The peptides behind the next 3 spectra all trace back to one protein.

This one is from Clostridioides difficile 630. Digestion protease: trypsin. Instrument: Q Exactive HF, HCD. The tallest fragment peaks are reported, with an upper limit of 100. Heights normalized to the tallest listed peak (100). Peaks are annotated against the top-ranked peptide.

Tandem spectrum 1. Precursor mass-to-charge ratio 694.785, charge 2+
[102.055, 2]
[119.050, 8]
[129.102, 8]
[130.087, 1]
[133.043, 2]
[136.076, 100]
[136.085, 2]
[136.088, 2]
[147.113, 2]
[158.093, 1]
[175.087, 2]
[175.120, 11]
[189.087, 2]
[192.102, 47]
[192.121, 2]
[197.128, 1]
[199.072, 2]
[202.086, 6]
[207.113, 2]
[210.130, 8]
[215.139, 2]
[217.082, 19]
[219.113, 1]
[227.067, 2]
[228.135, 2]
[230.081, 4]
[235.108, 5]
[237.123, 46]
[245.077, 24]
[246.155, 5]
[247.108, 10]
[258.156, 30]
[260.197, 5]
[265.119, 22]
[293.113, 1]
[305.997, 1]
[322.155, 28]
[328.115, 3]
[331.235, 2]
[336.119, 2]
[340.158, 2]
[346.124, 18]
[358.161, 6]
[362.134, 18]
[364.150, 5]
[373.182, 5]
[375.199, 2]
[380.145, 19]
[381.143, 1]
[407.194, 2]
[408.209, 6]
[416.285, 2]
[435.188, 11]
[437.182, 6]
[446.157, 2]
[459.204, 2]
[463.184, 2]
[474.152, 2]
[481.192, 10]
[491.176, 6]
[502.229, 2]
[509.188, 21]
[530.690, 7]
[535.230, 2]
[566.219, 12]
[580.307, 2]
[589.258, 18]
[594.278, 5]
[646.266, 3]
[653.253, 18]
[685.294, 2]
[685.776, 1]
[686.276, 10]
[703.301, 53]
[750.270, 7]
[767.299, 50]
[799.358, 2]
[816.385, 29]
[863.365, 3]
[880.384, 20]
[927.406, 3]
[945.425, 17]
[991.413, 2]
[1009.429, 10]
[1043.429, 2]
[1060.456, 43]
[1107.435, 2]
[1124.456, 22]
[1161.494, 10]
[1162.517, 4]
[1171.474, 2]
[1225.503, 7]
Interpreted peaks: 175.12 -> y1 +R | 322.16 -> y2 +M[Oxidation] | 437.18 -> y3 +D | 653.25 -> y5 +SE | 767.30 -> y6 +N | 880.38 -> y7 +I | 1009.43 -> y8 +E | 1124.46 -> y9 +D | 1225.50 -> y10 +T | 265.12 -> b2 +YT | 380.15 -> b3 +D | 509.19 -> b4 +E | 158.09 -> y1-17 | 258.16 -> y2-64 | 373.18 -> y3-64 | 502.23 -> y4-64 | 589.26 -> y5-64 | 703.30 -> y6-64 | 750.27 -> y6-17 | 816.39 -> y7-64 | 863.37 -> y7-17 | 945.43 -> y8-64 | 991.41 -> y8-18 | 1060.46 -> y9-64 | 1107.44 -> y9-17 | 247.11 -> b2-18 | 362.13 -> b3-18 | 491.18 -> b4-18 | 237.12 -> a2 | 481.19 -> a4 | 685.78 -> precursor-18^2+ | 686.28 -> precursor-17^2+ | 189.09 -> int TD-28 | 199.07 -> int TD-18 | 217.08 -> int TD | 227.07 -> int DE-18 | 228.14 -> int IN | 245.08 -> int DE | 328.12 -> int TDE-18 | 346.12 -> int TDE | 358.16 -> int DEI | 102.06 -> imm. E | 136.08 -> imm. Y
Proposed peptide: YTDEINSEDM[Oxidation]R
Chance of being right: 99%
Competing matches: none in contention

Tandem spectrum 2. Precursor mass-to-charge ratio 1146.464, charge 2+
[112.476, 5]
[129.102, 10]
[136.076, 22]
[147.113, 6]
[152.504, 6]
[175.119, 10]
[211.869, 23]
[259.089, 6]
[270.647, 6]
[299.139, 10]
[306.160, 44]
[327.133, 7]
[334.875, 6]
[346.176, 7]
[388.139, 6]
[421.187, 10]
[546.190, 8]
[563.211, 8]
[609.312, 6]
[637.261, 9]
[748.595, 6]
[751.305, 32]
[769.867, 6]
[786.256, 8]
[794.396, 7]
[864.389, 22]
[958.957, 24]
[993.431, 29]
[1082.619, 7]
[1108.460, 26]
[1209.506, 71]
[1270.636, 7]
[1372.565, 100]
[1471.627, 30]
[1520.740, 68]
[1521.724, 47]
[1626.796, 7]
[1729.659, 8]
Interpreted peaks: 175.12 -> y1 +R | 306.16 -> y2 +M | 421.19 -> y3 +D | 637.26 -> y5 +SE | 751.31 -> y6 +N | 864.39 -> y7 +I | 993.43 -> y8 +E | 1108.46 -> y9 +D | 1209.51 -> y10 +T | 1372.57 -> y11 +Y | 1471.63 -> y12 +V | 563.21 -> b5 | 546.19 -> b5-17 | 136.08 -> imm. Y
Proposed peptide: STMNEEEVYTDEINSEDMR
Chance of being right: 99%
Competing matches: none in contention

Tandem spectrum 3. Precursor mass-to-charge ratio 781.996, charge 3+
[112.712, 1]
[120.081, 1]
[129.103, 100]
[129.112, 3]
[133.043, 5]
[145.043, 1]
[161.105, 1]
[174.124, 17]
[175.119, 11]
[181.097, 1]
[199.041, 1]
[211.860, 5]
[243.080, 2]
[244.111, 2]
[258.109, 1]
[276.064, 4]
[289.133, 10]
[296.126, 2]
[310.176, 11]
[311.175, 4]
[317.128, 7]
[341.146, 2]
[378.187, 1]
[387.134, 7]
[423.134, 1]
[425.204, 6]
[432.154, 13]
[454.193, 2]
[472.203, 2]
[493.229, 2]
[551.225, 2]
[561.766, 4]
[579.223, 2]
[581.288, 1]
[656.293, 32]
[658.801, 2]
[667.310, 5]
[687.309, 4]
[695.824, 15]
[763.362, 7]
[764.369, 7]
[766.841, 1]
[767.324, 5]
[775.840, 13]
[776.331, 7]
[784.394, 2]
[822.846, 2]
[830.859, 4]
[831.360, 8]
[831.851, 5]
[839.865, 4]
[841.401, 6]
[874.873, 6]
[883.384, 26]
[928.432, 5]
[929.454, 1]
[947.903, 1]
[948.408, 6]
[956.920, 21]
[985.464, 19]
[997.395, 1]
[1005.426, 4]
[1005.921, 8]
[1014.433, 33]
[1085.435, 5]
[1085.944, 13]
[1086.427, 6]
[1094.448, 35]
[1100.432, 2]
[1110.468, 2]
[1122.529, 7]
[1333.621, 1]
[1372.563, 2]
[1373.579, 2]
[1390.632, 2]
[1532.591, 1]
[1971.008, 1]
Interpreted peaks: 175.12 -> y1 +R | 472.20 -> y3 +C[Carbamidomethyl]H | 656.29 -> y5 +PS | 784.39 -> y6 +K | 841.40 -> y7 +G | 928.43 -> y8 +S | 985.46 -> y9 +G | 493.23 -> y9^2+ | 1122.53 -> y10 +H | 561.77 -> y10^2+ | 1333.62 -> y12 +PN | 667.31 -> y12^2+ | 1390.63 -> y13 +G | 695.82 -> y13^2+ | 775.84 -> y14^2+ +C[Carbamidomethyl] | 839.87 -> y15^2+ +Q | 883.38 -> y16^2+ +S | 956.92 -> y17^2+ +F | 1014.43 -> y18^2+ +D | 1094.45 -> y19^2+ +C[Carbamidomethyl] | 317.13 -> b2 +[Carbamidomethyl]-VC[Carbamidomethyl] | 432.15 -> b3 +D | 579.22 -> b4 +F | 1085.44 -> b19^2+ | 658.80 -> y12-17^2+ | 687.31 -> y13-17^2+ | 766.84 -> y14-18^2+ | 767.32 -> y14-17^2+ | 830.86 -> y15-18^2+ | 831.36 -> y15-17^2+ | 874.87 -> y16-17^2+ | 947.90 -> y17-18^2+ | 948.41 -> y17-17^2+ | 1005.43 -> y18-18^2+ | 1005.92 -> y18-17^2+ | 1085.94 -> y19-17^2+ | 129.10 -> a1 | 289.13 -> a2 | 551.23 -> a4 | 776.33 -> precursor-17^3+ | 276.06 -> int C[Carbamidomethyl]D | 423.13 -> int C[Carbamidomethyl]DF | 120.08 -> imm. F | 129.11 -> imm. R | 133.04 -> imm. C(cam)
Proposed peptide: [Carbamidomethyl]-VC[Carbamidomethyl]DFSQC[Carbamidomethyl]GPNHGSGKPSC[Carbamidomethyl]HR
Chance of being right: 85%
Competing matches: other (prob. 15%)

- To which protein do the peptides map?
  Exosporium cysteine rich protein (CdeC, Q18AS2).

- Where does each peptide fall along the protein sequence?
  STMNEEEVYTDEINSEDMR (17-35), YTDEINSEDMR (25-35), VCDFSQCGPNHGSGKPSCHR (386-405).

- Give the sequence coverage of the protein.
  Together they cover 39 out of 405 residues (10%).